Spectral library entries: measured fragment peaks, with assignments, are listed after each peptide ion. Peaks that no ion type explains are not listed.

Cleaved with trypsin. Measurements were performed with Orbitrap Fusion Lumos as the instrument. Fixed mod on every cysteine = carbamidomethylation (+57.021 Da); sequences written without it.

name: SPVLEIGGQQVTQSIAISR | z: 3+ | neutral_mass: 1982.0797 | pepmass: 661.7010
* 157.0941[5] <a2+>
* 175.1189[8] <y1+>
* 186.0868[4] <internal GQ>
* 197.1287[4] <internal PV>
* 201.1233[5] <internal VT>
* 228.1341[5] <internal QV>
* 230.1137[4] <internal TQ>
* 243.1086[4] <internal GGQ>
* 245.1251[4] <y2-NH3+>
* 262.1509[8] <y2+>
* 284.1610[13] <b3+>
* 375.2353[7] <y3+>
* 397.2464[4] <b4+>
* 439.2528[6] <internal PVLE>
* 446.2717[26] <y4+>
* 508.2740[4] <b5-H2O+>
* 526.2880[33] <b5+>
* 559.3573[13] <y5+>
* 639.3684[18] <b6+>
* 646.3888[42] <y6+>
* 696.3910[9] <b7+>
* 753.4097[7] <b8+>
* 756.4286[7] <y7-H2O+>
* 757.4223[6] <y7-NH3+>
* 774.4471[37] <y7+>
* 857.4744[7] <y8-H2O+>
* 875.4921[100] <y8+>
* 881.4675[12] <b9+>
* 974.5611[26] <y9+>
* 1009.5345[14] <b10+>
* 1102.6257[4] <y10+>
* 1108.5872[8] <b11+>
P(correct): 99%